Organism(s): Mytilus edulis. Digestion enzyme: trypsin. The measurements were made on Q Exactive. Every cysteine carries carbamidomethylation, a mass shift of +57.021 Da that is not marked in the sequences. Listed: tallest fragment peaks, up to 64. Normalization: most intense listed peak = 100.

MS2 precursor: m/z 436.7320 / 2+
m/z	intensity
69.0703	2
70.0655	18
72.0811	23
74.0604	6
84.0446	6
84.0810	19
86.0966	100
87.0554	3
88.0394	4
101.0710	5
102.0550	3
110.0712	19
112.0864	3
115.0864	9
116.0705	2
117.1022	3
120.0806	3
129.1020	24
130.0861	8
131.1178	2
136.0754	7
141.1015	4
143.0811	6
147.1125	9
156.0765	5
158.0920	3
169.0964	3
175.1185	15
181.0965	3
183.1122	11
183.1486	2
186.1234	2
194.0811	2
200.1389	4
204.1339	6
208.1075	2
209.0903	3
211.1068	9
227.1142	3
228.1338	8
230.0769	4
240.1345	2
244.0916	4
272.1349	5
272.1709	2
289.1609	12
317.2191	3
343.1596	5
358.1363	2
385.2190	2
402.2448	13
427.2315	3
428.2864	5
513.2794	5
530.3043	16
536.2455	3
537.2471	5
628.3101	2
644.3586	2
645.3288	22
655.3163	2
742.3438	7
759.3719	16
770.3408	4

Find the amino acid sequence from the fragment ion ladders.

From precursor m/z 436.7320 and charge 2+, the neutral mass comes to 871.449 Da.

For the y series, read from the C-terminus and start from water plus a proton (19.018):
y1 175.1185: +156.1007 = R
y2 289.1609: +114.0424 = N
y3 402.2448: +113.0839 = L/I
y4 530.3043: +128.0595 = Q
y5 645.3288: +115.0245 = D
y6 759.3719: +114.0431 = N
Delta mass, final y ion to intact peptide (MH+): 113.08 = L/I

b ladder from the N-terminus, baseline proton = 1.007:
b2 228.1338: +227.1265 = a gap (could be A + R, or L/I + N, or Q + V, in either order)
b3 343.1596: +115.0258 = D

The matched sequence, LNDQINR, has a theoretical mass of 871.451 Da. The steps do not tell L from I, so the letters chosen there are not shown by the ladders.

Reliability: 0.99
Assigned peaks: Imm-Q-NH3 (84.0446) | Imm-L/I (86.0966) | Imm-N (87.0554) | Imm-D (88.0394) | Imm-Q (101.0710) | Imm-R-NH3 (112.0864) | y1-NH3 (158.0920) | y1 (175.1185) | a2 (200.1389) | b2-NH3 (211.1068) | b2 (228.1338) | internal ND (230.0769) | internal DQ (244.0916) | y2-NH3 (272.1349) | y2 (289.1609) | b3 (343.1596) | internal NDQ (358.1363) | y3-NH3 (385.2190) | y3 (402.2448) | y4-NH3 (513.2794) | y4 (530.3043) | y5 (645.3288) | y6-NH3 (742.3438) | y6 (759.3719)